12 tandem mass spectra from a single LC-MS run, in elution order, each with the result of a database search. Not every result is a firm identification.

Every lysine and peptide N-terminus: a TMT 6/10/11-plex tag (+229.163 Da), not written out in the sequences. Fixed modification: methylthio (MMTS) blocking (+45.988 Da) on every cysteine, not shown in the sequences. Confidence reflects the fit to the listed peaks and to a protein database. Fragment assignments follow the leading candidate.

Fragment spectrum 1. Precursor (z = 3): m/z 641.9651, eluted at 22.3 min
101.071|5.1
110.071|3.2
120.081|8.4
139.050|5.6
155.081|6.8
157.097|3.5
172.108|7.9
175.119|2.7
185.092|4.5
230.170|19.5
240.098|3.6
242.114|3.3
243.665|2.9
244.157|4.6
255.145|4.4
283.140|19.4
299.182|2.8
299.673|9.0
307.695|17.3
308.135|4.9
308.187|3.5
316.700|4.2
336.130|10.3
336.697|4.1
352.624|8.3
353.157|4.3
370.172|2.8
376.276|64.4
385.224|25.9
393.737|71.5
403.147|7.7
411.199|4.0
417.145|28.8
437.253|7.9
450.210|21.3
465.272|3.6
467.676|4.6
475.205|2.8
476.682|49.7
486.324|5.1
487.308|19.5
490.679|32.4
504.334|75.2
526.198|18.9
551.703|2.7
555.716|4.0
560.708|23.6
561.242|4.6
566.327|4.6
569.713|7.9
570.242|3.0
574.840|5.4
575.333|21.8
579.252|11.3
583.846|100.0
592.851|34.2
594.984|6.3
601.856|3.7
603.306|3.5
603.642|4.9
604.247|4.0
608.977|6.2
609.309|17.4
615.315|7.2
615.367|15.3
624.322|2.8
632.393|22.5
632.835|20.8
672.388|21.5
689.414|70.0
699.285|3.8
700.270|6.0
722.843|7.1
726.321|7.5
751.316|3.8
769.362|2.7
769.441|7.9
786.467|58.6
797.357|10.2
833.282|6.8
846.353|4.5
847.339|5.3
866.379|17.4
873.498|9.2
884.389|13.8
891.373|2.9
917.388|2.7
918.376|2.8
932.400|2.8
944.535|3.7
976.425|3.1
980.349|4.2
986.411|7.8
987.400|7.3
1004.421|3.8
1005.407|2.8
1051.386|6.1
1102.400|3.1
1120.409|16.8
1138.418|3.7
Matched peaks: none made
Possible peptides: not identified

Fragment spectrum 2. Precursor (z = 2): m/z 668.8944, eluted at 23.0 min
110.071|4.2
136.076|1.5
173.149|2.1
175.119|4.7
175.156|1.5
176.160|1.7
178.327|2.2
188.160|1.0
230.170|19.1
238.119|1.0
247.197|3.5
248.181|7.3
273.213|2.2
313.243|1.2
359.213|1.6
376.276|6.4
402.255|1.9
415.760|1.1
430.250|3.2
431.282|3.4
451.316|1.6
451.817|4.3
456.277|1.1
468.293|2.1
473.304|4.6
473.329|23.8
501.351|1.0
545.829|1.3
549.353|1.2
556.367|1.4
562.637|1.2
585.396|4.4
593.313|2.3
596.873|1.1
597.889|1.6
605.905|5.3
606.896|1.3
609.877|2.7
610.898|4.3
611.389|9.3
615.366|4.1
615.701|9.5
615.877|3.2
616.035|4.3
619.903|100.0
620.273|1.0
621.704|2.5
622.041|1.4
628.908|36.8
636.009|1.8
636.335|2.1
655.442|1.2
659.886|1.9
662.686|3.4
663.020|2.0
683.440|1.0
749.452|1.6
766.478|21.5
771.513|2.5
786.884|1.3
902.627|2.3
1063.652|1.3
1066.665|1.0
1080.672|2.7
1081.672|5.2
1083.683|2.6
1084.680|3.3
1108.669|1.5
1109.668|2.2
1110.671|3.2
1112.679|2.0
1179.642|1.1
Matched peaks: y1 +K (376.276), y2 +P (473.329), b2 +SR (473.304), b4 +PL (683.440), y3-H3PO4 (556.367), y3-H2O (636.335), b2-NH3 (456.277), b5-H3PO4 (766.478), a4 (655.442), precursor-H3PO4^2 (619.903), precursor-H2O^2 (659.886), intact tag (230.170)
Possible peptides:
1. SRPLT[Phospho]PK (possible, 50%)

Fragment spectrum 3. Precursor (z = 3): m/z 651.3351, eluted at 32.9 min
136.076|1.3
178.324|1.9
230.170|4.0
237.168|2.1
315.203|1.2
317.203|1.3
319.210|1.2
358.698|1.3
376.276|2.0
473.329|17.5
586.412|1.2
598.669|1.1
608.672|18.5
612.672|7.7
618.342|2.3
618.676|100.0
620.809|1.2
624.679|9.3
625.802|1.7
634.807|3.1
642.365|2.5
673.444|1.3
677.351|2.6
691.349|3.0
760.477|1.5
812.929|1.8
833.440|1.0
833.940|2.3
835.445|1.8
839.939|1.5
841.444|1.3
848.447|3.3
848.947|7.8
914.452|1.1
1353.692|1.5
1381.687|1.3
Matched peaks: y1 +K (376.276), y2 +P (473.329), y2^2 (237.168), y3 +I (586.412), y4 +S (673.444), y5 +S (760.477), b1 +S (317.203), b5-H3PO4^2 (358.698), b11-H3PO4^2 (634.807), b12-H3PO4 (1381.687), b12-H3PO4^2 (691.349), precursor-H3PO4^3 (618.676), immonium Y (136.076), intact tag (230.170)
Possible peptides:
1. SS[Phospho]SSRGASYSSIPK (unlikely, 35%)
2. SSS[Phospho]SRGASYSSIPK (unlikely, 25%)
3. SSSS[Phospho]RGASYSSIPK (unlikely, 25%)
Localization is not certain.
Protein's organism: Mus musculus

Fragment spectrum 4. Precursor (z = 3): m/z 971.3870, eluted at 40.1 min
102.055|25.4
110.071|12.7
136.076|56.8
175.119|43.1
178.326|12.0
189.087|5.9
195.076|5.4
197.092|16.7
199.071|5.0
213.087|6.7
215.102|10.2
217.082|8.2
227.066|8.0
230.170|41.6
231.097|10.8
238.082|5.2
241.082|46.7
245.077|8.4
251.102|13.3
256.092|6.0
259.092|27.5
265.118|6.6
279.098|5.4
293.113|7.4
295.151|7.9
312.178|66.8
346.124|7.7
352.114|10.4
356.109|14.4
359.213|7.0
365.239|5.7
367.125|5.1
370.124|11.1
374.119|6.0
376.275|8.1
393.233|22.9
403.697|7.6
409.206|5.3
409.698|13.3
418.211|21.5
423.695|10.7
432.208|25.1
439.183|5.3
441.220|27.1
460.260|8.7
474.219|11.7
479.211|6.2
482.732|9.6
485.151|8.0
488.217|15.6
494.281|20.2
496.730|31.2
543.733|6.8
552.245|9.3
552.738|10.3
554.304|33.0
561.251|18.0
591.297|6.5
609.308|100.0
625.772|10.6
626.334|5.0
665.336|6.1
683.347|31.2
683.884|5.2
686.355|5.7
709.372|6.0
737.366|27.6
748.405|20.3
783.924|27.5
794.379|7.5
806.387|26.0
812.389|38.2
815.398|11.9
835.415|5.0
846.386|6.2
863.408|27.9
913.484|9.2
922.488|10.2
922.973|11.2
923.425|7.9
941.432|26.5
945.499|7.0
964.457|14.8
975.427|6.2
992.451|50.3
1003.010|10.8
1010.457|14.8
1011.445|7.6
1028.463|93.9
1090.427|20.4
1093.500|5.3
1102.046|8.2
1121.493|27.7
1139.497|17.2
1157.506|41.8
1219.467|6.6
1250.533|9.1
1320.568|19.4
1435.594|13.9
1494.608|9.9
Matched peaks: none made
Possible peptides: unknown

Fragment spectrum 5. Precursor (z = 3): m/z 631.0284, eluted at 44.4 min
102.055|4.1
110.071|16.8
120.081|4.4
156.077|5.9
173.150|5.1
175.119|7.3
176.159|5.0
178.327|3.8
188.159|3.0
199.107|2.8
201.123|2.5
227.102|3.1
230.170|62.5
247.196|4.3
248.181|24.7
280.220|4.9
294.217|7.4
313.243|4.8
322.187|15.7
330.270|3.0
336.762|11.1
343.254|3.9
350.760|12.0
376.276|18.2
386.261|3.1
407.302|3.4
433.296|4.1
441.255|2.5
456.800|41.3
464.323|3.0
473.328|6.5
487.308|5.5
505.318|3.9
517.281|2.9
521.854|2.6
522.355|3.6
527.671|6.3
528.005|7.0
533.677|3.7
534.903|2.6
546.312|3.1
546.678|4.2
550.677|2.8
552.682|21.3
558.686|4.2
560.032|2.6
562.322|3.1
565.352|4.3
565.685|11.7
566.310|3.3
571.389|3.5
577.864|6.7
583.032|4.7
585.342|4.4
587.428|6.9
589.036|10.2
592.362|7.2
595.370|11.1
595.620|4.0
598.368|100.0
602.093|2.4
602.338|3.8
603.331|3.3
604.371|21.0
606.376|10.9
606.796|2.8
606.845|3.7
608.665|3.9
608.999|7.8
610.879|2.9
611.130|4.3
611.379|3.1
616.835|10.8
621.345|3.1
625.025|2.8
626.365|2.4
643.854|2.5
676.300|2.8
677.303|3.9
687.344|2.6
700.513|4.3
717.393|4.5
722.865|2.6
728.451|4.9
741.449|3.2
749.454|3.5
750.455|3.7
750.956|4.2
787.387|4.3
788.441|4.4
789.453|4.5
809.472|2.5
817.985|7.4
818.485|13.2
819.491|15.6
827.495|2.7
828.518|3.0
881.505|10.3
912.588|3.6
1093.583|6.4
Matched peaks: y1 +H (156.077), b1 +K (587.428), b1^2 (294.217), b2 +L (700.513), b2^2 (350.760), b4 +PD (912.588), b4^2 (456.800), b6^2 +LE (577.864), y6-H3PO4 (881.505), y6-H3PO4^2 (441.255), y8-H3PO4 (1093.583), precursor-H3PO4^3 (598.368), precursor-H2O^3 (625.025), immonium E (102.055), immonium H (110.071), intact tag (230.170)
Possible peptides:
1. KLPDLEKS[Phospho]GH (unlikely, 30%)

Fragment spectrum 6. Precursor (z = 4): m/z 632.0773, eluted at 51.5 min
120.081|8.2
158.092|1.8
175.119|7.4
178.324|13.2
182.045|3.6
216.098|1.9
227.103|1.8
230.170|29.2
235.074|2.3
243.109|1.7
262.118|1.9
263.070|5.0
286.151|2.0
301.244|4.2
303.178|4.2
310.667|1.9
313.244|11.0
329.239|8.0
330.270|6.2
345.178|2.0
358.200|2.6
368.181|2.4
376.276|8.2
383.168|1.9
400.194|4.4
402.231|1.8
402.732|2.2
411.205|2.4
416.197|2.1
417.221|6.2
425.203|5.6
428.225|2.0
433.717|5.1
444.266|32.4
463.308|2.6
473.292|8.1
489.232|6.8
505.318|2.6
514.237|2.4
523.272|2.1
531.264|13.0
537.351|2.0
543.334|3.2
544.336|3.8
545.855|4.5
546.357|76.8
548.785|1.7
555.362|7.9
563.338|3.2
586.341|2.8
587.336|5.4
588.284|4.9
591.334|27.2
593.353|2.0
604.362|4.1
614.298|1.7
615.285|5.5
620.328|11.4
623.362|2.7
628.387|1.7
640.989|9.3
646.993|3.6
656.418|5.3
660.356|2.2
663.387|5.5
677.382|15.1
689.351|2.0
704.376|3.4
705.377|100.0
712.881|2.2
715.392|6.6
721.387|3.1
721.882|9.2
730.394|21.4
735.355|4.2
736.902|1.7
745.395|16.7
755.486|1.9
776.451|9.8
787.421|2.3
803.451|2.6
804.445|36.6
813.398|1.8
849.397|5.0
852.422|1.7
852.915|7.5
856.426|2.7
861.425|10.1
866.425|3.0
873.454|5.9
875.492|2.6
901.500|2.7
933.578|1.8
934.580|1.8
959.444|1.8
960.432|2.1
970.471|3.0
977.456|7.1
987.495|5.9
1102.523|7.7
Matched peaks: none made
Possible peptides: unidentified

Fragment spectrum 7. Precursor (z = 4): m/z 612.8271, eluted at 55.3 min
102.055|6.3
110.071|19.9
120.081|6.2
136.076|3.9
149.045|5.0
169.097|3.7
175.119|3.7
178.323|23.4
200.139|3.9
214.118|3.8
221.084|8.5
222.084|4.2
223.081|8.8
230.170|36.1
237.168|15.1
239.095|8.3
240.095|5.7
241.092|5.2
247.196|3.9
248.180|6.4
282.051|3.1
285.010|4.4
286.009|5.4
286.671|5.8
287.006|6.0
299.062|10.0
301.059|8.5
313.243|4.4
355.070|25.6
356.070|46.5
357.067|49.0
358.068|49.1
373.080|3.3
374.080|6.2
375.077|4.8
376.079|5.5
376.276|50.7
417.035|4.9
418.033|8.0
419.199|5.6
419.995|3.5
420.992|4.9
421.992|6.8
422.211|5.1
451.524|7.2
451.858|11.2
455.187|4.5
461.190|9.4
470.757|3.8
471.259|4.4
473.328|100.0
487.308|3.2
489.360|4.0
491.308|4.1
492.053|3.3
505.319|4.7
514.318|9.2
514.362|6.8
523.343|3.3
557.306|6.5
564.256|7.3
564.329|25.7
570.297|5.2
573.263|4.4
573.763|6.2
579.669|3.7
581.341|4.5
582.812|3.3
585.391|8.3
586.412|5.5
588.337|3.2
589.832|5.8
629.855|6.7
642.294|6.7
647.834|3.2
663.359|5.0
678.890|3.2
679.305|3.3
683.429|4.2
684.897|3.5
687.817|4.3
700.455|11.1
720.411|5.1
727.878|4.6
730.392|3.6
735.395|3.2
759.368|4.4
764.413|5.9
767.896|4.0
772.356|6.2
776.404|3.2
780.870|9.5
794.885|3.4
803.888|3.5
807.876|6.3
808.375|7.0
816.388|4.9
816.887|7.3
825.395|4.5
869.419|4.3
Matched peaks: none made
Possible peptides: no peptide assigned

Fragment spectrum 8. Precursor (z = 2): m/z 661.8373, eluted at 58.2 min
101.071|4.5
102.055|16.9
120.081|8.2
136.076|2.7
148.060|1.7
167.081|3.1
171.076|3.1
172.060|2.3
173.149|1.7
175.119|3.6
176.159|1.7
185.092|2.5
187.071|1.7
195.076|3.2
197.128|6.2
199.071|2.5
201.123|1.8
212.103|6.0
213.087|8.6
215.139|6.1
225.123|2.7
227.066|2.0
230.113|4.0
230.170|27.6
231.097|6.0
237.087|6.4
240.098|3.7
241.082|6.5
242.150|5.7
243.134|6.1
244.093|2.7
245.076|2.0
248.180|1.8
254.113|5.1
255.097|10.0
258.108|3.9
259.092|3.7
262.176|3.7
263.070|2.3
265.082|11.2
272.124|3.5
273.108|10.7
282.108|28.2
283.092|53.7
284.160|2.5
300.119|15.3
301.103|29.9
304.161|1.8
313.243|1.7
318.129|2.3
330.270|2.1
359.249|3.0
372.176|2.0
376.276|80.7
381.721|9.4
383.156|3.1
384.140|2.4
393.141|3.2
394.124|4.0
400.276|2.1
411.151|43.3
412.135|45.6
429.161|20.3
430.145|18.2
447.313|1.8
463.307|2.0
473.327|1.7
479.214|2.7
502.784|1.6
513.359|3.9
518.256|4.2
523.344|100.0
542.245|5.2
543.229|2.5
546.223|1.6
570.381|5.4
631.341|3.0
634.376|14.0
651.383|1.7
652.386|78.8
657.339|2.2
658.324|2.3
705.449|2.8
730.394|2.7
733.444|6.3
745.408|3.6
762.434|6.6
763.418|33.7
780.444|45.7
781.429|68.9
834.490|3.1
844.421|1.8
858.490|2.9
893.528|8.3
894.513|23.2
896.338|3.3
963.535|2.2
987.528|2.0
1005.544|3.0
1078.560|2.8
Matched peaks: none made
Possible peptides: no confident match

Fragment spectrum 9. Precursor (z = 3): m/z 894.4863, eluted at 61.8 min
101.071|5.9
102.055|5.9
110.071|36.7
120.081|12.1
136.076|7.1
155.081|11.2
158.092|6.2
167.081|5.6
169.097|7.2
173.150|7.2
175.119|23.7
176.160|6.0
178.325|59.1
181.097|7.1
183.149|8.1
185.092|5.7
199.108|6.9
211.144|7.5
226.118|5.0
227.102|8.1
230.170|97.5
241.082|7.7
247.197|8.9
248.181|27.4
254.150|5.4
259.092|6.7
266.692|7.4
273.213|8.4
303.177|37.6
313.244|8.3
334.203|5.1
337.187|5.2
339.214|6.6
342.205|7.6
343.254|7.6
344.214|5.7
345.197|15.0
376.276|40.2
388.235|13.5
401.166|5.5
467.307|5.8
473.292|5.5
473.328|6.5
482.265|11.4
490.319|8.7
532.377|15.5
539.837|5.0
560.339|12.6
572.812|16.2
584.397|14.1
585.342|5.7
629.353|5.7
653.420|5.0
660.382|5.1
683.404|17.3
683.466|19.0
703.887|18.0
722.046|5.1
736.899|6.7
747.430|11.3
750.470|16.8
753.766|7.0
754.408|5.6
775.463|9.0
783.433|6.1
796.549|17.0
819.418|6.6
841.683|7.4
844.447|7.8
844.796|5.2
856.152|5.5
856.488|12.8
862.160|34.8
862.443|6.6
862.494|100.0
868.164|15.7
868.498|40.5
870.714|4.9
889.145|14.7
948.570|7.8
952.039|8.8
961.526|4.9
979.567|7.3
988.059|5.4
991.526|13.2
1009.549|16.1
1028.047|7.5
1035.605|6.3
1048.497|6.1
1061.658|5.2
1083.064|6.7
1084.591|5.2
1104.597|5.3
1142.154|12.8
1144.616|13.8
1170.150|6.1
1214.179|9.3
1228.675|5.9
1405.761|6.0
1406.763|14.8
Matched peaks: y1 +R (175.119), y3 +GA (303.177), y5 +KD (775.463), y5^2 (388.235), y7 +AD (961.526), y11 (1405.761), b1 +D (345.197), b6 (991.526), b7 +I (1104.597), y1-NH3 (158.092), b4-H3PO4 (683.404), b4-H3PO4^2 (342.205), immonium F (120.081), intact tag (230.170)
Possible peptides:
1. DLRS[Phospho]PLIATPTFVADKDGAR (probable, 90%)
Backbone bonds with an ion: 8 of 19 | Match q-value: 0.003 | Protein's organism: Mus musculus

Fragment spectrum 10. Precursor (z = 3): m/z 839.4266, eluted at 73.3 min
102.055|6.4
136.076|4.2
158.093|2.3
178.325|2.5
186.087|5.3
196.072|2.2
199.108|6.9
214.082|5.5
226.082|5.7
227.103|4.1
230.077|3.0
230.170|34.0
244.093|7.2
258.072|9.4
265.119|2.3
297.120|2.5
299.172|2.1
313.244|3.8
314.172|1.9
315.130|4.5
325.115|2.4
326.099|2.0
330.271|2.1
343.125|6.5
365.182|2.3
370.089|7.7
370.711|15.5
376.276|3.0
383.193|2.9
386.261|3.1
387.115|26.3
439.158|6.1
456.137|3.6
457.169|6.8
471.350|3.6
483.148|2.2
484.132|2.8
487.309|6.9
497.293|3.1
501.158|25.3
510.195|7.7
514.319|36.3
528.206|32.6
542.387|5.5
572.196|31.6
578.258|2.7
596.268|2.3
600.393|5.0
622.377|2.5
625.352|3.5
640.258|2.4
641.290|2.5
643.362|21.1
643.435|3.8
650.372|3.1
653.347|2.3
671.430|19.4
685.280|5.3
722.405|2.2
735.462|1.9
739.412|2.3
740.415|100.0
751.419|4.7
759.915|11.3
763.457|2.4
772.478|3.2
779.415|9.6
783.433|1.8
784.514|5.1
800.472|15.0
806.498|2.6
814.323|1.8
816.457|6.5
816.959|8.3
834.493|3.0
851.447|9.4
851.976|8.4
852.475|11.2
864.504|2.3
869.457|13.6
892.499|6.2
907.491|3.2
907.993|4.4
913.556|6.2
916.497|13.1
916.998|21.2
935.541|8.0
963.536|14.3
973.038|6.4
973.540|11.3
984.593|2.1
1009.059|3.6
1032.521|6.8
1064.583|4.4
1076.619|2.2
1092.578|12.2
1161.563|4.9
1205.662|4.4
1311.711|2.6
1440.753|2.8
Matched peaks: none made
Possible peptides: no peptide assigned

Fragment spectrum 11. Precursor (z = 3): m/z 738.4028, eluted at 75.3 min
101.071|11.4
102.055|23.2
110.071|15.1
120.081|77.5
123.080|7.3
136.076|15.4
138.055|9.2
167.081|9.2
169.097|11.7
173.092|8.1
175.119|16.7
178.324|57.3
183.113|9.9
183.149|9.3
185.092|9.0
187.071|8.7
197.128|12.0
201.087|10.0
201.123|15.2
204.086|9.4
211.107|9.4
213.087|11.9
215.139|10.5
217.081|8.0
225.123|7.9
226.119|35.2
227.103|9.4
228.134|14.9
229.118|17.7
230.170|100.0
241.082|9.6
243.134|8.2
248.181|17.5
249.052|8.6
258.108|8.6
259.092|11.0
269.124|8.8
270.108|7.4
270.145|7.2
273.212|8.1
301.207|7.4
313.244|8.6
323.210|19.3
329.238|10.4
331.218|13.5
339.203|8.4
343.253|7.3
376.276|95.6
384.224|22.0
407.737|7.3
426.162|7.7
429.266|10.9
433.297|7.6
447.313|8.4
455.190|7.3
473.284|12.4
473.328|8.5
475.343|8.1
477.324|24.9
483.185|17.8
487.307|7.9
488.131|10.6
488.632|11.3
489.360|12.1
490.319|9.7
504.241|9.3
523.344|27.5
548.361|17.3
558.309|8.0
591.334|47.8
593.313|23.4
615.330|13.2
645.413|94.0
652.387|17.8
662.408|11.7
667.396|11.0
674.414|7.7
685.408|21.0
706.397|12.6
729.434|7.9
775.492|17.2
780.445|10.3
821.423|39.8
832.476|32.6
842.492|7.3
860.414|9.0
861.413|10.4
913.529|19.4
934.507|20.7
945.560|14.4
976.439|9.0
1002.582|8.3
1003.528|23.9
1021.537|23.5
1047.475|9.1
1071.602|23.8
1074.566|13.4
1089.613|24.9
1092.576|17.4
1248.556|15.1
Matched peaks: y1 +K (376.276), y2 +T (477.324), y3 +A (548.361), y4 +P (645.413), y4^2 (323.210), b1 +T (331.218), b5 (685.408), b6 +F (832.476), b7 +L (945.560), b8 +G (1002.582), b9 +S (1089.613), y6-H3PO4 (842.492), y7-H3PO4 (913.529), b3-H2O (523.344), b5-H2O (667.396), b9-H2O (1071.602), int PAT (270.145), immonium Q (101.071), immonium F (120.081), intact tag (230.170)
Possible peptides:
1. TPIGSFLGSLAS[Phospho]QPATK (confident, 99%)
Backbone bonds with an ion: 10 of 16 | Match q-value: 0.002 | Protein's organism: Mus musculus

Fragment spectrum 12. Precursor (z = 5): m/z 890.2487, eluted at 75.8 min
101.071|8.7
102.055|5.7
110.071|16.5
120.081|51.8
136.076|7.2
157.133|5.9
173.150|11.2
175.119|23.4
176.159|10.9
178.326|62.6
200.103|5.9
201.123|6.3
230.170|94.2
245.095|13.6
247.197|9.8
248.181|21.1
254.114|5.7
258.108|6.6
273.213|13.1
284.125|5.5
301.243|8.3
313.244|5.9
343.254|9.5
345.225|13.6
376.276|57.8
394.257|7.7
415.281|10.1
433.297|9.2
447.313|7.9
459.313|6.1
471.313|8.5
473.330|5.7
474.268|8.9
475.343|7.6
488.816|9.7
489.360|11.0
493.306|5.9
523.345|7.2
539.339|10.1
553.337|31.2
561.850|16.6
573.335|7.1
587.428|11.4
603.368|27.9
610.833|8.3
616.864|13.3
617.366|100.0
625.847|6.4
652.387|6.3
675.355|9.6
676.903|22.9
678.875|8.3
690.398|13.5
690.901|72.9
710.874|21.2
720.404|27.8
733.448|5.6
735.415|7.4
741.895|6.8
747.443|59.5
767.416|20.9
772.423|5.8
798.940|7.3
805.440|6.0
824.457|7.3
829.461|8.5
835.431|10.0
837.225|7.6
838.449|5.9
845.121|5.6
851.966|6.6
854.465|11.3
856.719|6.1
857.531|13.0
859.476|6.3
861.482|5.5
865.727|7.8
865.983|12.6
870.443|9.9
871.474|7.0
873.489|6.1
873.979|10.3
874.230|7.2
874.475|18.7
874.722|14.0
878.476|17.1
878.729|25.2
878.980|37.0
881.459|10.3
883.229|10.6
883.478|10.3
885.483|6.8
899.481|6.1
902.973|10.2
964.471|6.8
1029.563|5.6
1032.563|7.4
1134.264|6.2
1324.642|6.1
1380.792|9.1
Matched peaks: none made
Possible peptides: no reliable match

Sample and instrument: The specimen is from Mus musculus. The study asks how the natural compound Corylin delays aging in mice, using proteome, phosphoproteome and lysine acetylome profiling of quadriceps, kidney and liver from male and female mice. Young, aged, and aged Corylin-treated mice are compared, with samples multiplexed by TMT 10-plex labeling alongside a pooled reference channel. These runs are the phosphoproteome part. Protease: trypsin. The mass spectrometer used for acquisition was Orbitrap Fusion Lumos.